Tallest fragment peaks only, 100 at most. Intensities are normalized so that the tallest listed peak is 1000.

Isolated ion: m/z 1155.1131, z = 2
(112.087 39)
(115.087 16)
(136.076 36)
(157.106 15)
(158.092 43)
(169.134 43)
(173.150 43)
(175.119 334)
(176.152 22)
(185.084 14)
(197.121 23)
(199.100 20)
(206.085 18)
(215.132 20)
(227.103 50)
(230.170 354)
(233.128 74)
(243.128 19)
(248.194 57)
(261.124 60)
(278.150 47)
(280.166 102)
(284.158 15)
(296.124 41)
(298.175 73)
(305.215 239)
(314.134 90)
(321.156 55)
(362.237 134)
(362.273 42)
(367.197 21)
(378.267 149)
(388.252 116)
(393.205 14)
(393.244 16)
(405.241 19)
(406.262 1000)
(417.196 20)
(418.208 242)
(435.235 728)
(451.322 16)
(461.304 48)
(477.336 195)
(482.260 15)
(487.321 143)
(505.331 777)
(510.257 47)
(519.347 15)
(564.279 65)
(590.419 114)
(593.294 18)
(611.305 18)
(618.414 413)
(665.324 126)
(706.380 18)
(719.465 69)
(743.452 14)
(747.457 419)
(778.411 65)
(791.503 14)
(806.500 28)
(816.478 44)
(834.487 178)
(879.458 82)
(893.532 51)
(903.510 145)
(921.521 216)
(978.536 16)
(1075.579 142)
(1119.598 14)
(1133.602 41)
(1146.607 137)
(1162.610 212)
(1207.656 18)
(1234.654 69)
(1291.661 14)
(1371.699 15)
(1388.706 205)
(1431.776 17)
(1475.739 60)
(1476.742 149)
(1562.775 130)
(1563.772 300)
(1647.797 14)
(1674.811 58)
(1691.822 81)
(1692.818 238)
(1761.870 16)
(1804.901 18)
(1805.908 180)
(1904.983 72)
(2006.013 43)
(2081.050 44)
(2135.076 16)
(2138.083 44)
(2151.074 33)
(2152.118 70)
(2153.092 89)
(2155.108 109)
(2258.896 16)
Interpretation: [TMTpro]-TVIESSPESPVTITEPYR (99%)
Calculated mass: 2308.2123 Da
Precursor error: -0.3 ppm
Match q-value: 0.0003
From protein: Gem-associated protein 5 (GEMIN5, Q8TEQ6)
Location: 616-633
Species: Homo sapiens
Residues whose order the peaks leave open: P10-V11, P16-Y17
Assigned peaks:
| m/z | ion |
|---|---|
| 406.26 | b1 |
| 505.33 | b2 |
| 435.24 | y3 |
| 747.46 | b4 |
| 618.41 | b3 |
| 175.12 | y1 |
| 418.21 | y3-NH3 |
| 305.22 | whole tag |
| 921.52 | b6 |
| 1162.61 | y10 |
| 1388.71 | y12 |
| 477.34 | a2 |
| 834.49 | b5 |
| 378.27 | a1 |
| 903.51 | b6-H2O |
| 487.32 | b2-H2O |
| 1075.58 | y9 |
| 1146.61 | prec-NH3^2+ |
| 1562.78 | y14 |
| 665.32 | y5 |
| 590.42 | a3 |
| 280.17 | int PVT-H2O |
| 314.13 | int SPE |
| 879.46 | y7 |
| 1691.82 | y15 |
| 233.13 | int PY-CO |
| 298.18 | int PVT |
| 1234.65 | b9 |
| 719.47 | a4 |
| 564.28 | y4 |
| 778.41 | y6 |
| 1475.74 | y13 |
| 261.12 | int PY |
| 321.16 | y2-NH3 |
| 893.53 | a6 |
| 227.10 | int PE |
| 510.26 | int PESPV |
| 816.48 | b5-H2O |
| 158.09 | y1-NH3 |
| 296.12 | int SPE-H2O |
| 112.09 | imm. R-NH3 |
| 136.08 | imm. Y |
| 806.50 | a5 |
| 417.20 | int IESS |
| 1804.90 | y16 |
| 611.31 | int PESPVT |
| 284.16 | int SPV |
| 1291.66 | y11 |

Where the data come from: This one is from Homo sapiens. The sample: strain: HepaRG. The sample was digested using trypsin.